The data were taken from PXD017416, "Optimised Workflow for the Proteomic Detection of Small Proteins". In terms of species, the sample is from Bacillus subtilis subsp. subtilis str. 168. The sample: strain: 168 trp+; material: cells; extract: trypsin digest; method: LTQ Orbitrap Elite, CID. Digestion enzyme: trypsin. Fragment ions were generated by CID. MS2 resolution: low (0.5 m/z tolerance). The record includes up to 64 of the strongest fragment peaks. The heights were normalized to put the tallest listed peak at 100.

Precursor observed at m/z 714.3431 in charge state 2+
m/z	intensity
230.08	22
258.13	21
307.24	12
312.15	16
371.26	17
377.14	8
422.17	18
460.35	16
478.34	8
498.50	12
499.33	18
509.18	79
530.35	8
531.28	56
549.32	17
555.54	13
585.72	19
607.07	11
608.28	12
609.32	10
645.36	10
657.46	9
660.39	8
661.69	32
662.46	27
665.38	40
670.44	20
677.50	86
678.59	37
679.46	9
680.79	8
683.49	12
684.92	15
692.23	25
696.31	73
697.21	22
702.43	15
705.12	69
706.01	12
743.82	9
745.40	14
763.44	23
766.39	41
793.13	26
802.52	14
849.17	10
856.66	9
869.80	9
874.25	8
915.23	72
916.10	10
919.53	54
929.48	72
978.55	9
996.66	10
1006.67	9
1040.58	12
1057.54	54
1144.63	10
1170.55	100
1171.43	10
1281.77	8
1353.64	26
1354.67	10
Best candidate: (+57.02)-SIIQYTGVSDC(+57.02)K - tentative
Matched peaks: {"258.13": "b2", "307.24": "y2", "371.26": "b3", "422.17": "y3", "499.33": "b4", "509.18": "y4", "585.72": "y10++", "608.28": "y5", "645.36": "b5-NH3", "665.38": "y6", "705.12": "precursor-H2O++", "745.40": "b6-H2O", "763.44": "b6", "766.39": "y7", "802.52": "b7-H2O", "919.53": "b8", "929.48": "y8", "978.55": "a9", "1006.67": "b9", "1057.54": "y9", "1170.55": "y10", "1171.43": "y10 13C", "1281.77": "b11"}